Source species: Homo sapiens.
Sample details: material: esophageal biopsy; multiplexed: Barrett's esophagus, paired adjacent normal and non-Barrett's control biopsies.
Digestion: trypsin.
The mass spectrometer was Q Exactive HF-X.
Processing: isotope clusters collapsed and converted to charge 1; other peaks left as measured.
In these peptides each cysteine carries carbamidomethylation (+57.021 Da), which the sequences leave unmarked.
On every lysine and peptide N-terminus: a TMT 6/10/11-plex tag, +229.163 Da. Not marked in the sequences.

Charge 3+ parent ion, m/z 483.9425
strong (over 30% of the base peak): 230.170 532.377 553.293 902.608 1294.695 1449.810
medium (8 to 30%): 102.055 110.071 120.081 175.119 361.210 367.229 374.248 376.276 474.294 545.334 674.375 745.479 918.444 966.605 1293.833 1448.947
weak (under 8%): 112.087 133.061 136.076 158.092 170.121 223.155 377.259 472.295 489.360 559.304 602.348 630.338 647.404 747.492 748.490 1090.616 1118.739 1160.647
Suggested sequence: MLAEEDKR [secure]
PTMs: only the fixed ones | Chemical formula: C56[13C]8H110N14[15N]2O19S | Calculated monoisotopic mass: 1448.8063 Da | Mass error: -0.4 ppm | Backbone bonds with an ion: 7 of 7 | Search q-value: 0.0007 | Protein: Golgin subfamily A member 4 (GOLGA4, Q13439) | Position in protein: 1162-1169 | Protein's organism: Homo sapiens | Residues the ladder does not order: none
Explained peaks: E immonium = 102.055, R-NH3 immonium = 112.087, y1-NH3 = 158.092, y1 = 175.119, whole tag = 230.170, b1 = 361.210, b2 = 474.294, y2 = 532.377, b3 = 545.334, y3 = 647.404, b4 = 674.375, b6 = 918.444, precursor = 1449.810